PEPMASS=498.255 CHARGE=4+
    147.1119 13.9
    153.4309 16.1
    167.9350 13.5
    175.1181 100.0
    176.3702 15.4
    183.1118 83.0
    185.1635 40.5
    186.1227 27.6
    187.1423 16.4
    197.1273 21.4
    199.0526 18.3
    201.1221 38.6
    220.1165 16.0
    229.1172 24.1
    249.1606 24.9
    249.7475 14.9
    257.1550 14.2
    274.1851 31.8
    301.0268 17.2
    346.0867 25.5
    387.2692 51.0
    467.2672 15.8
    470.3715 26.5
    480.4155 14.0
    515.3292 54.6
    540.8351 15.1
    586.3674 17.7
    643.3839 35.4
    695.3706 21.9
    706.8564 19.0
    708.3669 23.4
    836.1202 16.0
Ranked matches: {"EVELKNPYENMGAQLVR": "90%"}
Chemical formula: C86H140N24O28S; Share of listed intensity explained: 42%; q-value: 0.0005; From protein: Chaperonin GroEL (groEL, A0A0K2G9S5); Residues: 58-74; Species: Nitrospira moscoviensis; Precursor neutral mass: 1988.991 Da; Order not fixed by the main ion series: E1-V2, E3-M11
What each peak is:
175.1181 y1
201.1221 a2
229.1172 b2
274.1851 y2
387.2692 y3
515.3292 y4
586.3674 y5
643.3839 y6
695.3706 b6-H2O

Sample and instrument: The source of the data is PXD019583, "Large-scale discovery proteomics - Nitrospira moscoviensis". Source species: Nitrospira moscoviensis. Recorded for this sample: run type: fraction series; strain: M-1; genome: NZ_CP011801.1; material: cells; medium: NOB mineral salts medium with nitrite; setting: membrane bioreactor, steady state; extract: soluble protein fraction, high pH reversed-phase fractionated; fraction: high pH fraction 4. The protein sample was treated with trypsin for digestion. The mass spectrometer was Q Exactive.